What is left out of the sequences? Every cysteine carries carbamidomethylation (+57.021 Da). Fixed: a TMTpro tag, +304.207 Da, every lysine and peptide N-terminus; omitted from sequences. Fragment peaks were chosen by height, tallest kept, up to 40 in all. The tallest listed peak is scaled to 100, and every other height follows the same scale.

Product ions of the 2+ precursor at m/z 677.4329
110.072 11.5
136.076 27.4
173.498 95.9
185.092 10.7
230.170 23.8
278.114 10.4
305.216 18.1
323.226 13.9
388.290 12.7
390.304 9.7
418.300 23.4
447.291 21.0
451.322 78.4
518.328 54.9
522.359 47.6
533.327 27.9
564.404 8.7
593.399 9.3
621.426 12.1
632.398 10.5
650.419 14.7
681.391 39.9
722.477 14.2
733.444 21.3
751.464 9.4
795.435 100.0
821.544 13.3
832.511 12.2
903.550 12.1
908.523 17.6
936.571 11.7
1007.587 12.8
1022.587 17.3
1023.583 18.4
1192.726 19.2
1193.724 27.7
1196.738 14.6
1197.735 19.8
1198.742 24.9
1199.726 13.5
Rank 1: IDVTVAK, almost certain, 99%
Cleavages seen: 6 of 6
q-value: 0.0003
From protein: RNA-binding protein 28 (Rbm28, Q8CGC6)
Residues: 73-79
Protein's organism: Mus musculus
Residues whose order the peaks leave open: none
Matched peaks:
ion	m/z
y1 +K	451.32
y2 +A	522.36
y3 +V	621.43
y4 +T	722.48
y5 +V	821.54
y6 +D	936.57
b1 +I	418.30
b2 +D	533.33
b3 +V	632.40
b4 +T	733.44
b5 +V	832.51
b6 +A	903.55
a1	390.30
whole tag	305.22

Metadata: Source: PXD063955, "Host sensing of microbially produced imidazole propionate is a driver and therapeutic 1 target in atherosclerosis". organism=Mus musculus. Digestion: trypsin. The spectra come from Orbitrap Fusion, and fragmentation was by HCD.